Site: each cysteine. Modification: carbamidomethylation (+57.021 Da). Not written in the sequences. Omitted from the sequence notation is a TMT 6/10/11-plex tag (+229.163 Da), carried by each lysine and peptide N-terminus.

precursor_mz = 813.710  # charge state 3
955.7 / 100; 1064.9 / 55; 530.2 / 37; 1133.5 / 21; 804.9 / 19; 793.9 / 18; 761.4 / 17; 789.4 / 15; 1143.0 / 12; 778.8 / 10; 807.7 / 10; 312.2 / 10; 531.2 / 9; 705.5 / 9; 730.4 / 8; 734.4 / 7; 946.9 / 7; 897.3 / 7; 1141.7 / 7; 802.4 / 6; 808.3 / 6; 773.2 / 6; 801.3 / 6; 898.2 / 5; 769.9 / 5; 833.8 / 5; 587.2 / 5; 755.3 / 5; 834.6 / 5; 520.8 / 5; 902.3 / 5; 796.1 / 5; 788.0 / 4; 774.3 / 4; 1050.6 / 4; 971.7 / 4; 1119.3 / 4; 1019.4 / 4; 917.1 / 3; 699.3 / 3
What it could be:
1. NAN[Deamidated]GFPYREEEEGAFGEHR | 0.95
Modified residues: deamidation on N3
Formula: C103[13C]4H152N29[15N]O36
Calculated mass: 2438.1090 Da
Share of listed intensity explained: 63%
Bond coverage: 8 of 18
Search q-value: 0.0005
From protein: Microtubule-associated protein 2 (Map2, P20357)
Protein positions: 44-62
Species: Mus musculus
Observed mass: 2438.108 Da
Residues whose order the peaks leave open: N1-N3, Y7-E11, G13-F15, G16-E17, H18-R19
Interpreted peaks: 312.2 = y2+; 530.2 = b3+; 531.2 = b3+ isotope; 587.2 = b4+; 734.4 = b5+; 755.3 = y7-H2O+; 773.2 = y7+; 774.3 = y7+ isotope; 804.9 = y13++; 807.7 = precursor-H2O+++; 833.8 = b12++; 902.3 = y8+; 955.7 = y16++; 971.7 = b15++; 1064.9 = b17++; 1133.5 = b8-NH3+ or b18++

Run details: Sample: Mus musculus. The proteins were cleaved with trypsin. Fragmentation: CID. Expect fragment mass errors of up to 0.5 m/z.